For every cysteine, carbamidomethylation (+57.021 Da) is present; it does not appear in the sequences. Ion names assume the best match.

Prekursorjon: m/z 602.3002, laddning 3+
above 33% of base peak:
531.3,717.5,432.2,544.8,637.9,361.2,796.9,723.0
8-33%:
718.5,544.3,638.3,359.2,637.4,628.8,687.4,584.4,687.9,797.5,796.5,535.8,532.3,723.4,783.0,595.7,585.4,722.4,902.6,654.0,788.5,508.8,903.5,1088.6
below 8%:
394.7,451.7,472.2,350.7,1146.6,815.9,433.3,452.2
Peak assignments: y2 at 361.2 | y3 at 432.2 | y4 at 531.3 | y5 at 717.5 | y5++ at 359.2 | y6 at 788.5 | y6++ at 394.7 | y7 at 902.6 | y7++ at 451.7 | b11 at 1088.6 | b11++ at 544.8 | b12++ at 637.9 | b14++ at 723.0 | b15++ at 815.9 | b11-H2O++ at 535.8 | b12-H2O++ at 628.8 | b13++ or a7 at 687.4 | y3 isotope at 433.3 | y4 isotope at 532.3 | y5 isotope at 718.5
Best match: KIVSDGN(deam)GMNAWVAWR
Estimated confidence: 0.75
Other candidates: KIVSDGNGMN(deam)AWVAWR (prob. 0.05); another sequence or form (prob. 0.20)
Observed mass: 1803.879 Da

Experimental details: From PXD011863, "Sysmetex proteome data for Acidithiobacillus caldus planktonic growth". The sample analysed here came from Acidithiobacillus caldus. Recorded for this sample: material: planktonic cells. Enzymatic digestion was performed using trypsin. What were the spectra measured on? LTQ Orbitrap Elite. Fragment tolerance: 0.5 m/z.